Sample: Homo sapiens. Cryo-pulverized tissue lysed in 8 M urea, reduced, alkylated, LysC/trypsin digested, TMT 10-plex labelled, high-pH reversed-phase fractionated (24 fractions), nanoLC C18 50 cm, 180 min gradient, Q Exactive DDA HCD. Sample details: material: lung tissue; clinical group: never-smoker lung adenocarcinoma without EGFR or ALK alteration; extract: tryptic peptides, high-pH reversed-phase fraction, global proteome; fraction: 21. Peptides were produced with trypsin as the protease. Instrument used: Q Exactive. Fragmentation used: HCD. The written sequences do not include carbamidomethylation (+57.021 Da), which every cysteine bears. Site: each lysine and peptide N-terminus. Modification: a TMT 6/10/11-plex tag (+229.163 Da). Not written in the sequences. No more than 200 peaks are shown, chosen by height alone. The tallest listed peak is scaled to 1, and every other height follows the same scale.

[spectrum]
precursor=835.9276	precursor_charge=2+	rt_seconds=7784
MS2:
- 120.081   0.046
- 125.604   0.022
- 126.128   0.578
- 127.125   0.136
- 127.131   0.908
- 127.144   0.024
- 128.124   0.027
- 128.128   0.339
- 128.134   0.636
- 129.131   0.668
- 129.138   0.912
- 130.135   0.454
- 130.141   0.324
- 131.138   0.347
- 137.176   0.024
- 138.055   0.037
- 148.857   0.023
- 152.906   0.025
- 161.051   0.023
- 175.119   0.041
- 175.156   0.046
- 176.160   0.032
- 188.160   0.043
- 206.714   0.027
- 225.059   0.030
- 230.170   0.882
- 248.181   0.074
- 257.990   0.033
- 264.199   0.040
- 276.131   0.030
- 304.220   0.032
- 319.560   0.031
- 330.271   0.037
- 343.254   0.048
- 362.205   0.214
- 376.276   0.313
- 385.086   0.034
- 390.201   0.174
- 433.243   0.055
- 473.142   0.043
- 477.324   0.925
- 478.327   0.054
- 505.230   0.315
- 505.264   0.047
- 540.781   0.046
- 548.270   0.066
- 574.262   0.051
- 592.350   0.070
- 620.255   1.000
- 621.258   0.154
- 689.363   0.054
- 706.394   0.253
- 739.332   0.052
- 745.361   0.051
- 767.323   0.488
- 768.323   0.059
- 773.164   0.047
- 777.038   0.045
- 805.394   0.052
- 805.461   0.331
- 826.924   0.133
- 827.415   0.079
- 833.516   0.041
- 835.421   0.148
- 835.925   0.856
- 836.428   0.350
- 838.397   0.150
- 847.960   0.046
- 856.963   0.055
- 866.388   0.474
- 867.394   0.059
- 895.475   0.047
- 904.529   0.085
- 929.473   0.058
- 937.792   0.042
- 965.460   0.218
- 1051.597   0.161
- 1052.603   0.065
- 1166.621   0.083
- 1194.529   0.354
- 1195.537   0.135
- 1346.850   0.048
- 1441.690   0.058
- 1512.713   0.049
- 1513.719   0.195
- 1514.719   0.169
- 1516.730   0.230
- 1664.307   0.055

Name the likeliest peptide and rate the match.
CDDFVVNDTK - 99%

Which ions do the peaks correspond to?
376.28 [y1] | 477.32 [y2] | 592.35 [y3] | 706.39 [y4] | 805.46 [y5] | 904.53 [y6] | 1051.60 [y7] | 1166.62 [y8] | 390.20 [b1] | 505.23 [b2] | 620.26 [b3] | 767.32 [b4] | 866.39 [b5] | 965.46 [b6] | 1194.53 [b8] | 689.36 [y4-NH3] | 362.21 [a1] | 739.33 [a4] | 838.40 [a5] | 826.92 [p-H2O^2+] | 827.42 [p-NH3^2+] | 835.93 [p^2+] | 120.08 [F immonium] | 230.17 [whole tag] | 126.13 [tag reporter] | 127.13 [tag reporter] | 127.13 [tag reporter] | 128.12 [tag reporter] | 128.13 [tag reporter] | 128.13 [tag reporter] | 129.13 [tag reporter] | 129.14 [tag reporter] | 130.14 [tag reporter] | 130.14 [tag reporter] | 131.14 [tag reporter] | 478.33 [y2 isotope] | 621.26 [b3 isotope] | 768.32 [b4 isotope] | 836.43 [p^2+ isotope] | 867.39 [b5 isotope] | 1052.60 [y7 isotope] | 1195.54 [b8 isotope]

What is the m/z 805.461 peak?
The peak at m/z 805.461 is y5: the last 5 residues (VNDTK), charge 1+.

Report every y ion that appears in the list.
y1, y2, y3, y4, y5, y6, y7 and y8.

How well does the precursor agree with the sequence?
Expected m/z 835.9266; deviation +1.2 ppm.